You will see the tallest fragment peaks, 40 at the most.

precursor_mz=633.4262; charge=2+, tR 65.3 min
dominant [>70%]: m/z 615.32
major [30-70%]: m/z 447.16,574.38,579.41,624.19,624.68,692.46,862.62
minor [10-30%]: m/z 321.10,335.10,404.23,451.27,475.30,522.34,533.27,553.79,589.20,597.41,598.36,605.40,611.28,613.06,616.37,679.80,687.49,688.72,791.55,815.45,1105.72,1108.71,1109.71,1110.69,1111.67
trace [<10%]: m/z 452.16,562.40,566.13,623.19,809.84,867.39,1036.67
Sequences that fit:
1. (tmtpro)-VAVIGAK(tmtpro): moderate, 80%
2. (tmtpro)-VAVLGAK(tmtpro): very low, 20%
Precursor neutral mass: 1264.838 Da
Peak assignments, taking the likeliest candidate:
  579.41 y3
  574.38 b3
  692.46 y4
  862.62 y6
  624.19 precursor-H2O^2+
  404.23 b1
  687.49 b4
  451.27 y1
  522.34 y2
  475.30 b2
  791.55 y5
  815.45 b6
  452.16 y1 isotope
  562.40 y3-NH3

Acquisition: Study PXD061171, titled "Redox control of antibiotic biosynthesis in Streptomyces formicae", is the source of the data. Derived from Streptomyces formicae. Experimental condition: material: whole-cell biomass; medium: SFM agar; time: 5 days growth. Proteins were proteolysed with trypsin. Acquisition details: instrument Orbitrap Eclipse, fragmentation CID. The fragment scans are low resolution (about ±0.5 m/z).